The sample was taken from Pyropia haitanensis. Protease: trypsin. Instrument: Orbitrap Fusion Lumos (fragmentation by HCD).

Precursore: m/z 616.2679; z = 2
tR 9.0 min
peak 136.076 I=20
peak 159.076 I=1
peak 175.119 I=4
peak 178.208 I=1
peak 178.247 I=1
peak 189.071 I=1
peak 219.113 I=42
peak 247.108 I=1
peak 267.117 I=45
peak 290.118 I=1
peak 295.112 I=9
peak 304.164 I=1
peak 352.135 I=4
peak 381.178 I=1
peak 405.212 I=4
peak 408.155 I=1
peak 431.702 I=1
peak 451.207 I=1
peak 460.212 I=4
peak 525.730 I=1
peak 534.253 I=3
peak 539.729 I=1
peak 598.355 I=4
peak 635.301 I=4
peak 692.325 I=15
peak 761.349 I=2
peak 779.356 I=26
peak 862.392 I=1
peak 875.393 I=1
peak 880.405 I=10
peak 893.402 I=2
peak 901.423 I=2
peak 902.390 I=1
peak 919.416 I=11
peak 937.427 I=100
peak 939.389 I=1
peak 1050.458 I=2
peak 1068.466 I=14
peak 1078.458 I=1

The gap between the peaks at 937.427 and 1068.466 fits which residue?
The interval measures 131.039 and matches methionine (M), residue mass 131.040.

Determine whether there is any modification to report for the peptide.
No, none to report.

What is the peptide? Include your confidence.
YMGTSGTETER (prob. 99%)

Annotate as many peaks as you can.
mz,ion
175.119,y1
304.164,y2
405.212,y3
534.253,y4
635.301,y5
692.325,y6
779.356,y7
880.405,y8
937.427,y9
1068.466,y10
295.112,b2
352.135,b3
761.349,y7-H2O
381.178,y7-H2O++
862.392,y8-H2O
431.702,y8-H2O++
919.416,y9-H2O
460.212,y9-H2O++
1050.458,y10-H2O
525.730,y10-H2O++
267.117,a2
159.076,internal GT
189.071,internal MG
290.118,internal MGT
136.076,imm(Y)

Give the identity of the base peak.
The ion at m/z 937.427 is y9, corresponding to the last 9 residues (GTSGTETER), charge 1+.